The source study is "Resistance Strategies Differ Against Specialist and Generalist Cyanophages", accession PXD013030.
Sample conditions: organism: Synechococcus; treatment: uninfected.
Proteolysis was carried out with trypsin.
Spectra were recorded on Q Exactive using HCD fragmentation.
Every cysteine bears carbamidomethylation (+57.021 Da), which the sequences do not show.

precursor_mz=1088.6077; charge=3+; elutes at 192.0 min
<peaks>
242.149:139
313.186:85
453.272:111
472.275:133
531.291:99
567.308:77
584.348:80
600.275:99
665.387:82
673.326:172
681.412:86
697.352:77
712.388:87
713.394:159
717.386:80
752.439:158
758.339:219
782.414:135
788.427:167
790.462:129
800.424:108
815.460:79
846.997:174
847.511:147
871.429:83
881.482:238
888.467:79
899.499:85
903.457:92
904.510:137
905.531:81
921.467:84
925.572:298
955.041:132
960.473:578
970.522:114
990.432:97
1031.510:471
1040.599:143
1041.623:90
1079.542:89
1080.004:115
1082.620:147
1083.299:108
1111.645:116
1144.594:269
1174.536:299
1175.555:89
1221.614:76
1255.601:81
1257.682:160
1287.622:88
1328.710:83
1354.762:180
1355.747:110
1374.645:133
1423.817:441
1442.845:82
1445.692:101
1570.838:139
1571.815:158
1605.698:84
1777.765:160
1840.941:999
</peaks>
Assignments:
* 1257.682 = y12
* 1354.762 = y13
* 1570.838 = y15
* 665.387 = b13(2+)
* 1442.845 = b14
* 790.462 = b15(2+)
* 846.997 = b16(2+)
* 904.510 = b17(2+)
* 955.041 = b18(2+)
* 472.275 = y5-NH3
* 1082.620 = prec-NH3(3+)
Assignment: RPALKPQPEAAAVIHLDTPVLNEAELAAISK via the M+1 peak - 35%; alternatively RPALKPQPEAAAVIHLDTPVLN[+0.9840]EAELAAISK - 10%
The 1 Da shift has two readings: isotope or deamidation.